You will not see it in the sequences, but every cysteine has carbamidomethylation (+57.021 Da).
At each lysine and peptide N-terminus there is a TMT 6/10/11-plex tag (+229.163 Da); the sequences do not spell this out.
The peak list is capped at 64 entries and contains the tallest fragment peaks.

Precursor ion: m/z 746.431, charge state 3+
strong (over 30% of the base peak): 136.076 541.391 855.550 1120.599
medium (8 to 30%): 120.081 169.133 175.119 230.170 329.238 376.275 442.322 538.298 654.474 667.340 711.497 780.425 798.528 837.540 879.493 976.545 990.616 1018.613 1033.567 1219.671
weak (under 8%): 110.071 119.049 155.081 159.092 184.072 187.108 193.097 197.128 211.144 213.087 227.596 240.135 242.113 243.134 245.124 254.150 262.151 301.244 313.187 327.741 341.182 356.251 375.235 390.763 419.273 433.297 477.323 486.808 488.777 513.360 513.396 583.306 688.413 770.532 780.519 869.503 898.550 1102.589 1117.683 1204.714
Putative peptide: VLVLGSGYVSGPVLEYLSR (0.99)
PTMs: only the fixed ones | Formula: C101[13C]4H170N23[15N]O29 | Theoretical neutral mass: 2236.2670 Da | Explained intensity: 86% | Backbone bonds with an ion: 18 of 18 | Source protein: Alpha-aminoadipic semialdehyde synthase, mitochondrial (Aass, Q99K67) | Location: 483-501
Peak annotations:
Y immonium 136.076
GP internal 155.081
PV-CO internal 169.133
y1 175.119
VS internal 187.108
PV internal 197.128
cleaved tag 230.170
SGP internal 242.113
LE internal 243.134
y2-NH3 245.124
GPV internal 254.150
y2 262.151
a1 301.244
b1 329.238
VSGP internal 341.182
y3 375.235
b2 442.322
y8^2 488.777
a3 513.396
y4 538.298
b3 541.391
b4 654.474
y5 667.340
b5 711.497
a6 770.532
y6 780.425
b6-H2O 780.519
b6 798.528
b7-H2O 837.540
b7 855.550
y7 879.493
y8 976.545
a8 990.616
b8 1018.613
y9 1033.567
y10-H2O 1102.589
b9 1117.683
y10 1120.599
b10 1204.714
y11 1219.671

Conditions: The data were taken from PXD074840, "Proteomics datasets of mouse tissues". Material from Mus musculus was analysed. Enzyme used for proteolysis: trypsin. The fragmentation method was HCD, and the measurements were made on Orbitrap Exploris 240.